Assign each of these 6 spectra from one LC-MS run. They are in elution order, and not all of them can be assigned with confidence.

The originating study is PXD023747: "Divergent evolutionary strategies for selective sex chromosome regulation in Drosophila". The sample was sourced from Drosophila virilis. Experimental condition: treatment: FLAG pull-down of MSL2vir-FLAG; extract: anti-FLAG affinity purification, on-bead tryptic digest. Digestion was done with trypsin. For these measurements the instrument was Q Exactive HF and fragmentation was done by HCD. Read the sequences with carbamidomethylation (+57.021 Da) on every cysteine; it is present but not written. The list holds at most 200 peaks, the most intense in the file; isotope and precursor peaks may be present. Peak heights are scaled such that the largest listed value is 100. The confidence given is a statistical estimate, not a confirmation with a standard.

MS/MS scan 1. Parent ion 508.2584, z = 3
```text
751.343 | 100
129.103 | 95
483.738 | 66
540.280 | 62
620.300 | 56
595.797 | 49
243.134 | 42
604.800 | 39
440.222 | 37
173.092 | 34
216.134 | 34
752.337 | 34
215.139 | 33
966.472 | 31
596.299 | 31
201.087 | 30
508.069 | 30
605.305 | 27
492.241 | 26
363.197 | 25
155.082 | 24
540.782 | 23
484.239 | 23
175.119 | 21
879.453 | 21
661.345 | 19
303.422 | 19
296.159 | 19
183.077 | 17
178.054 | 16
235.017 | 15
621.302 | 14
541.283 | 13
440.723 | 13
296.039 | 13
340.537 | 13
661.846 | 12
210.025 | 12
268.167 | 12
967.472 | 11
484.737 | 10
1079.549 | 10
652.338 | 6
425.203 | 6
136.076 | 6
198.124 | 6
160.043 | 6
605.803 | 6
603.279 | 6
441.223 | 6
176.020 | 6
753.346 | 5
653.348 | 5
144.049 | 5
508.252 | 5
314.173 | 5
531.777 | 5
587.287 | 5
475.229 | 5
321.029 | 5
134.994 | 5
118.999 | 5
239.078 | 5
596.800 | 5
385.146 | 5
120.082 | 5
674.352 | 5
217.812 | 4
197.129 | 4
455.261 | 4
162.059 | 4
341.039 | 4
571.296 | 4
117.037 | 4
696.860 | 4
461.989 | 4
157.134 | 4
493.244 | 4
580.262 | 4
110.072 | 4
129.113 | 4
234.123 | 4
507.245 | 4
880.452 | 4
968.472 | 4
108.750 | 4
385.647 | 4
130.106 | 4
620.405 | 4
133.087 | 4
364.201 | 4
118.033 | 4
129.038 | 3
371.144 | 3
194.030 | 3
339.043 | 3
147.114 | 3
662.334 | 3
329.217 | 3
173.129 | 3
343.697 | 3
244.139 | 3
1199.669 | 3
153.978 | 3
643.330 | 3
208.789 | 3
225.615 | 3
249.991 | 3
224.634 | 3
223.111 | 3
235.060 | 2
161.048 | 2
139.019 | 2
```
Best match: EALELSKMQESTR as its M+1 isotope [99%]
What each peak is: R immonium (129.113), a2 (173.092), y1 (175.119), b2-H2O (183.077), int(SK-H2O) (198.124), b2 (201.087), int(LE-CO) (215.139), int(SK) (216.134), int(LE) (243.134), int(LE) isotope (244.139), b3-H2O (296.159), b3 (314.173), int(LSK) (329.217), y3 (363.197), y3 isotope (364.201), b4-H2O (425.203), y7 2+ (440.222), y7 2+ isotope (440.723), y7 2+ 2nd isotope (441.223), y8-NH3 2+ (475.229), y8 2+ (483.738), y8 2+ isotope (484.239), y8 2+ 2nd isotope (484.737), y4 (492.241), y4 isotope (493.244), y9 2+ (540.280), y9 2+ isotope (540.782), y9 2+ 2nd isotope (541.283), y10-H2O 2+ (595.797), y10-H2O 2+ isotope (596.299), y10-H2O 2+ 2nd isotope (596.800), y5-NH3 (603.279), y10 2+ (604.800), y10 2+ isotope (605.305), y10 2+ 2nd isotope (605.803), y5 (620.300), y5 isotope (621.302), b6 (643.330), y11-H2O 2+ (652.338), y11 2+ (661.345), y11 2+ isotope (661.846), y12 2+ (696.860), y6 (751.343), y8 (966.472), y8 isotope (967.472), y8 2nd isotope (968.472), y9 (1079.549)

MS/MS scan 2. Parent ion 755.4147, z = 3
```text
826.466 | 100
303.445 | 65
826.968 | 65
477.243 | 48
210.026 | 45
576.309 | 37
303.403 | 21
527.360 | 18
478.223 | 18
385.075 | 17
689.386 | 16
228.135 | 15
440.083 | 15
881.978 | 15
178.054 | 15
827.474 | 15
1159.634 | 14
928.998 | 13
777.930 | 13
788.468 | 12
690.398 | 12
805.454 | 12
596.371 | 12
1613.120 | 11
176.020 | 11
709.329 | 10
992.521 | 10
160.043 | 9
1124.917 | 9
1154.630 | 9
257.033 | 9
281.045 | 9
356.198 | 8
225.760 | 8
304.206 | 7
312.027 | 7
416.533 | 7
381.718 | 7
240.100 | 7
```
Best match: VQQQQPPNAINATMSKPALVK as its M+1 isotope [90%]
What each peak is: b2 (228.135), b3 (356.198), y5 (527.360), y15 2+ (777.930), y16 2+ (826.466), y16 2+ isotope (826.968), y16 2+ 2nd isotope (827.474), y17-NH3 2+ (881.978), y11 (1159.634)

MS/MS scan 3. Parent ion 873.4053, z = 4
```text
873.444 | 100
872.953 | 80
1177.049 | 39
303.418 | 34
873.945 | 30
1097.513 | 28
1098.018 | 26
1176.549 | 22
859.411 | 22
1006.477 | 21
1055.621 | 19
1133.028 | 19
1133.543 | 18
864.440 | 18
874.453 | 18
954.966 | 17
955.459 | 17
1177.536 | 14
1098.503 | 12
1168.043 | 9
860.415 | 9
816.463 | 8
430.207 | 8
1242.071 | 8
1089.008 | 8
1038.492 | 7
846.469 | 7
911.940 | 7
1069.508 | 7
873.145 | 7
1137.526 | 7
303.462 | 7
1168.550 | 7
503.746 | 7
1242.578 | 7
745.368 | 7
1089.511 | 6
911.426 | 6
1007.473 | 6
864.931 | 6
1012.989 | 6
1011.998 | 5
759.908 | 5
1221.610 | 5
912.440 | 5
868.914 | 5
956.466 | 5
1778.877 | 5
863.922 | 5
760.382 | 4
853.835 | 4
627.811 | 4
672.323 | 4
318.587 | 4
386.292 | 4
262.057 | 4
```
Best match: QREPAYNFMSAGNNSSSEAAVATSGDLPMSSRR as its M+2 isotope [90%]
What each peak is: b7 2+ (430.207), b8 2+ (503.746), b6 (745.368), y7 (846.469), b7 (859.411), b7 isotope (860.415), y19 2+ (954.966), y19 2+ isotope (955.459), b8 (1006.477), b8 isotope (1007.473), y20 2+ (1011.998), y22-NH3 2+ (1089.008), y22-NH3 2+ isotope (1089.511), y22 2+ (1097.513), y22 2+ isotope (1098.018), y23 2+ (1133.028), b9 (1137.526), y24-NH3 2+ (1168.043), y24-NH3 2+ isotope (1168.550), y24 2+ (1176.549), y24 2+ isotope (1177.049), y25 2+ (1242.071), y25 2+ isotope (1242.578)

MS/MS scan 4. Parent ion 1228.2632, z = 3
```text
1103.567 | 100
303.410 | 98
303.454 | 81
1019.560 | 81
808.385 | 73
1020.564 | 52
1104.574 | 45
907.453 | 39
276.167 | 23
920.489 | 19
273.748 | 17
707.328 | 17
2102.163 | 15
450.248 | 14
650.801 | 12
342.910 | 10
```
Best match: HAQLLLEDVPEEQLQQQM(ox)ESSEPVVTSQTDTR as its M+1 isotope [85%] or another sequence or form [15%]
What each peak is: y2 (276.167), b4 (450.248), y6 (707.328), y7 (808.385), y8 (907.453), b8 (920.489), b9 (1019.560), b9 isotope (1020.564), y10 (1103.567), y10 isotope (1104.574)

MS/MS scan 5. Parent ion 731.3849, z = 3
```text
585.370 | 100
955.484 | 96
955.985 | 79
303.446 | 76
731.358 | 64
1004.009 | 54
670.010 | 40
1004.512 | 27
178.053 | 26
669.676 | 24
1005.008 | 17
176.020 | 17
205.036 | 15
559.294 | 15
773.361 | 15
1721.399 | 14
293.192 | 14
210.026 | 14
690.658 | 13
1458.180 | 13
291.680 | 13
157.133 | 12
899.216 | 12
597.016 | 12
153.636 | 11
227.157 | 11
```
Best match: IAPPERSFYCGNTLPSLLR as its M+1 isotope [60%] or another sequence or form [40%]
What each peak is: a2 (157.133), y5 2+ (293.192), y5 (585.370), y17 3+ (669.676), y17 3+ isotope (670.010), y16 2+ (955.484), y16 2+ isotope (955.985), y17 2+ (1004.009), y17 2+ isotope (1004.512), y17 2+ 2nd isotope (1005.008)

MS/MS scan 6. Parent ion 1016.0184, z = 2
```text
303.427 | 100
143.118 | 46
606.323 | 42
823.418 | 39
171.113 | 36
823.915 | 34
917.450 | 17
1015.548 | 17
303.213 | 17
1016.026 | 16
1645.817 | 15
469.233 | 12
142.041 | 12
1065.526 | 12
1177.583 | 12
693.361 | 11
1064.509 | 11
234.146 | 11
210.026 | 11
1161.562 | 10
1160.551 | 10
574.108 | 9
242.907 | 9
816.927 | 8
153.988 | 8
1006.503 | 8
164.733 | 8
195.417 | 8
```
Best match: GIVDPLEELFSHSPGAFSK as its M+1 isotope [90%]
What each peak is: a2 (143.118), b2 (171.113), y2 (234.146), y6 (606.323), y7 (693.361), y15 2+ (823.418), y15 2+ isotope (823.915), y9 (917.450), parent-H2O 2+ (1006.503), y10 (1064.509), y11-NH3 (1160.551), y11-NH3 isotope (1161.562), y11 (1177.583), y15 (1645.817)